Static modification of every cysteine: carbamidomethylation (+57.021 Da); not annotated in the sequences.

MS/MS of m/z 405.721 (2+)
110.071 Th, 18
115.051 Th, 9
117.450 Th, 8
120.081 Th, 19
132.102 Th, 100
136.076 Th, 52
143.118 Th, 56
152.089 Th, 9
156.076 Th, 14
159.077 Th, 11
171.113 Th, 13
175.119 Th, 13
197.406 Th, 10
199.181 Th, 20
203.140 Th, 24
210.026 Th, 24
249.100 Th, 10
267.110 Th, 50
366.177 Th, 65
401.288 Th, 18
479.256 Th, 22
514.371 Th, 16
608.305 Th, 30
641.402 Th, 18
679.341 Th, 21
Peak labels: 132.102 = y1+ | 203.140 = y2+ | 267.110 = b2+ | 366.177 = b3+ | 479.256 = b4+ | 608.305 = b5+ | 679.341 = b6+ | 249.100 = b2-H2O+ | 110.071 = immonium H
Rank 1: EHVIEAL
Probability correct: 95%
Elemental formula: C36H59N9O12; Monoisotopic mass: 809.4283 Da; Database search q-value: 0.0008

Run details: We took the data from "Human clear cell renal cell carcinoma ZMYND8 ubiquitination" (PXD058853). The sample was obtained from Homo sapiens. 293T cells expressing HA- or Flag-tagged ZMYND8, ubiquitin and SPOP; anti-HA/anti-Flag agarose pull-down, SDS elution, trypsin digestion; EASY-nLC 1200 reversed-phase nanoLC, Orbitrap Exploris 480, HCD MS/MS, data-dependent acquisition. Experimental condition: strain: HEK293T; material: cell lysate immunoprecipitate; genotype: overexpression of tagged ZMYND8, ubiquitin and SPOP. The protein sample was treated with trypsin for digestion. Fragments with a clear isotope pattern were recalculated as singly charged ions.